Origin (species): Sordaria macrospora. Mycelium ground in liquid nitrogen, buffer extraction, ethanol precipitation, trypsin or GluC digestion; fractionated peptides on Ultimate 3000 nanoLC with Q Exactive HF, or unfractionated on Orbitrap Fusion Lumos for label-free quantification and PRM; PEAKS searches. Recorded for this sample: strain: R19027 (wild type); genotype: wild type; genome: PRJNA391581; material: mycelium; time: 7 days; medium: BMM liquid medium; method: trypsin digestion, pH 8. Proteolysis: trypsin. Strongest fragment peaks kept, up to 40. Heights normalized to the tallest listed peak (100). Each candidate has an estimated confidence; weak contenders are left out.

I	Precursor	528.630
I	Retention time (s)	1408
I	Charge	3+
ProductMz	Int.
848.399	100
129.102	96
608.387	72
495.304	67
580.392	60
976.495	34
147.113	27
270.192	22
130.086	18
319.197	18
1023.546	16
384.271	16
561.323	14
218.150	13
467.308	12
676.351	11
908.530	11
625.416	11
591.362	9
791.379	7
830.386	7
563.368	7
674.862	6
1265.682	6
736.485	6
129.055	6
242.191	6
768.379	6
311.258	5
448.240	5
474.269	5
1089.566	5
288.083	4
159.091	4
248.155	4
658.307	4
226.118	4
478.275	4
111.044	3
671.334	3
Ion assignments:
  147.113 y1 +K
  218.150 y2 +A
  319.197 y3 +T
  448.240 y4 +E
  561.323 y5 +L
  676.351 y6 +D
  791.379 y7 +D
  848.399 y8 +G
  976.495 y9 +K
  270.192 b2 +RL
  495.304 b4 +PQ
  248.155 b4++
  608.387 b5 +L
  736.485 b6 +K
  908.530 b8 +GD
  1265.682 b11 +DLE
  129.102 y1-H2O
  130.086 y1-NH3
  830.386 y8-H2O
  478.275 b4-NH3
  591.362 b5-NH3
  674.862 b12-H2O++
  467.308 a4
  580.392 a5
  226.118 PQ internal
  288.083 GDD internal
Peptide candidates:
- RLPQLKGDDLETAK | very strong, 99%
Mods: none
Molecular formula: C68H118N20O23
Share of listed intensity explained: 87%
Cleavages seen: 11 of 13
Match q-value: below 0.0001
Measured neutral mass: 1582.868 Da